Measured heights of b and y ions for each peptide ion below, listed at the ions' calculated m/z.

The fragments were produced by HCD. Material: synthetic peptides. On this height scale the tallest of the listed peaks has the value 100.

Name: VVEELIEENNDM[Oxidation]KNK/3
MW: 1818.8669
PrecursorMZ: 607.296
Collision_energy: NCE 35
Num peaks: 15
147.11 29 y1
199.14 100 b2
261.16 40 y2
328.19 12 b3
389.25 12 y3
536.29 33 y4
569.25 21 y9++
625.79 20 y10++
651.31 13 y5
682.33 10 y11++
765.36 30 y6
879.40 32 y7
1008.44 40 y8
1137.48 48 y9
1250.57 11 y10

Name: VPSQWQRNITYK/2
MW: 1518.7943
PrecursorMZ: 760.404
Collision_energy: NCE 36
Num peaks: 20
147.11 80 y1
197.13 20 b2
284.16 14 b3
310.18 100 y2
411.22 38 y3
412.22 15 b4
498.75 18 b8++
605.82 7 b10++
662.34 9 y10++
710.87 95 y11++
794.45 14 y6
882.46 8 b7
922.51 25 y7
996.50 37 b8
1108.59 43 y8
1109.59 33 b9
1210.63 24 b10
1236.65 16 y9
1323.68 46 y10
1420.73 9 y11

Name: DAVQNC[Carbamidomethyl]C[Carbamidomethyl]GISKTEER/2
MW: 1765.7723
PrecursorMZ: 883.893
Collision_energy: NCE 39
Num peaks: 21
175.12 66 y1
187.07 100 b2
286.14 34 b3
304.16 76 y2
414.20 2 b4
433.20 19 y3
528.24 7 b5
534.25 50 y4
540.26 7 y9++
620.28 5 y10++
662.35 28 y5
677.30 3 y11++
688.27 6 b6
749.38 79 y6
862.46 19 y7
919.48 58 y8
1079.52 48 y9
1239.55 38 y10
1353.59 37 y11
1463.63 3 b13
1481.65 15 y12

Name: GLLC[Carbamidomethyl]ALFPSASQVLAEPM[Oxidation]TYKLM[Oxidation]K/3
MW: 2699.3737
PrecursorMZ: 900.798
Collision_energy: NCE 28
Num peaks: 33
147.11 1 y1
171.11 7 b2
284.20 13 b3
294.15 4 y2
407.23 3 y3
444.23 5 b4
515.26 18 b5
522.27 5 y8++
535.33 3 y4
628.35 15 b6
698.39 2 y5
728.38 1 y12++
775.42 11 b7
792.41 1 y13++
799.44 2 y6
835.93 3 y14++
871.45 3 y15++
872.47 2 b8
914.96 2 y16++
946.47 2 y7
963.49 100 y17++
1030.54 3 b10
1037.02 52 y18++
1043.53 20 y8
1093.57 20 y19++
1129.08 15 y20++
1172.57 6 y9
1209.10 9 y21++
1243.61 8 y10
1245.63 3 b12
1356.69 6 y11
1455.76 3 y12
1925.97 1 y17

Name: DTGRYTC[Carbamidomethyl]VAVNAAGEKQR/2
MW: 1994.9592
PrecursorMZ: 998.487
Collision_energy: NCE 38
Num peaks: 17
175.12 78 y1
217.08 8 b2
430.20 13 b4
431.27 31 y3
617.34 9 y5
688.37 14 y6
759.41 14 y7
873.45 23 y8
890.45 7 y16++
911.43 8 b17++
940.97 100 y17++
972.52 19 y9
1024.45 11 b9
1043.56 24 y10
1142.63 13 y11
1302.66 11 y12
1403.71 12 y13

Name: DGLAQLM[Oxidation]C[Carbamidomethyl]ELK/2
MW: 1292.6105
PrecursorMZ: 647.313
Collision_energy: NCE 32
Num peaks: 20
147.11 20 y1
173.06 14 b2
260.20 18 y2
286.14 100 b3
348.66 2 y5++
357.18 24 b4
389.24 6 y3
405.20 2 y6++
469.23 4 y7++
485.24 5 b5
504.75 7 y8++
549.27 32 y4
561.29 1 y9++
598.32 3 b6
696.31 46 y5
809.39 71 y6
937.45 42 y7
1008.49 58 y8
1034.43 1 b9
1121.57 1 y9